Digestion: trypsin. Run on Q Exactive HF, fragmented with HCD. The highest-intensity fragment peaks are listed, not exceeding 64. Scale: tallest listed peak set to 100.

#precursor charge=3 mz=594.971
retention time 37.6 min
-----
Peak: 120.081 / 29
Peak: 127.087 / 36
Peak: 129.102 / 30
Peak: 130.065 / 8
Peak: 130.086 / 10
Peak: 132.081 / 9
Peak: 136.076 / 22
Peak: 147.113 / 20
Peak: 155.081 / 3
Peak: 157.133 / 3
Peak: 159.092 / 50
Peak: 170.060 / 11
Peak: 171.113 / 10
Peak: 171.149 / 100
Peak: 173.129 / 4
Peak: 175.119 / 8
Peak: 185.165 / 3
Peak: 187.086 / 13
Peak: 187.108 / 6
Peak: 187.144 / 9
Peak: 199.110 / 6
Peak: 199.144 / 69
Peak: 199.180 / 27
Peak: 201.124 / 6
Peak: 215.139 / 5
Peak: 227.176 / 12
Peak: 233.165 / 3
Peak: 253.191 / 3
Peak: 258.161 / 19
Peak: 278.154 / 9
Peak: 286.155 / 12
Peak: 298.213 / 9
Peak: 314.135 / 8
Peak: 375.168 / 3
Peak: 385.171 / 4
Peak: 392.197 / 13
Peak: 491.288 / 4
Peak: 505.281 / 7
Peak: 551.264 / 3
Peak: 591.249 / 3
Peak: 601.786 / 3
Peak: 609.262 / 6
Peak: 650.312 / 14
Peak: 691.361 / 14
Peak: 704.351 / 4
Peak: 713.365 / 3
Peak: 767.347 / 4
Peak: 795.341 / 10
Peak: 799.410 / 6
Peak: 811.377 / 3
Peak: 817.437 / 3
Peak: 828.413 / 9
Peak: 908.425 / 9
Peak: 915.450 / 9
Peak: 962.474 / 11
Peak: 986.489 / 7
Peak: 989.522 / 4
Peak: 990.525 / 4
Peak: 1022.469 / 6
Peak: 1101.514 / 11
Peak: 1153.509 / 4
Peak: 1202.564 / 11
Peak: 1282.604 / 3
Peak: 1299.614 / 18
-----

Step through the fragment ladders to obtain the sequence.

Neutral precursor mass: 1781.891 Da, from m/z 594.971 at charge 3+.

y series read C-terminus first; origin at water plus a proton (19.018):
y1 147.113: +128.095 = K
y2 278.154: +131.041 = M
y3 392.197: +114.043 = N
y4 505.281: +113.084 = L/I
y5 691.361: +186.080 = W
y6 828.413: +137.052 = H
y7 915.450: +87.037 = S
y8 986.489: +71.039 = A
y9 1101.514: +115.025 = D
y10 1202.564: +101.050 = T
y11 1299.614: +97.050 = P
MH+ - last y ion: 483.28 = an unassigned stretch

From the N-terminus, the b series, with one proton (1.007) as its origin:
b2 199.144: +198.137 = a gap consistent with V + V
b3 298.213: +99.069 = V

The complement of y 1299.614 lies 186.08 from b 298.213: W

These singly charged ions give only part of the sequence: (198.137 Da)VWPTDASHWLNMK. Each L may be isoleucine.

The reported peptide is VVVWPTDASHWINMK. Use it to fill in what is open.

- VV: calculated 198.137, observed 198.137
Calculated mass 1781.892 Da; observed 1781.891 Da.

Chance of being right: 99%
Matched peaks:
147.11,y1
278.15,y2
392.20,y3
505.28,y4
691.36,y5
828.41,y6
915.45,y7
986.49,y8
1101.51,y9
551.26,y9²⁺
1202.56,y10
601.79,y10²⁺
1299.61,y11
650.31,y11²⁺
199.14,b2
298.21,b3
129.10,y1-H2O
130.09,y1-NH3
375.17,y3-NH3
171.15,a2
258.16,VW-CO internal
286.16,VW internal
314.14,PTD internal
385.17,PTDA internal
609.26,PTDASH internal
159.09,imm W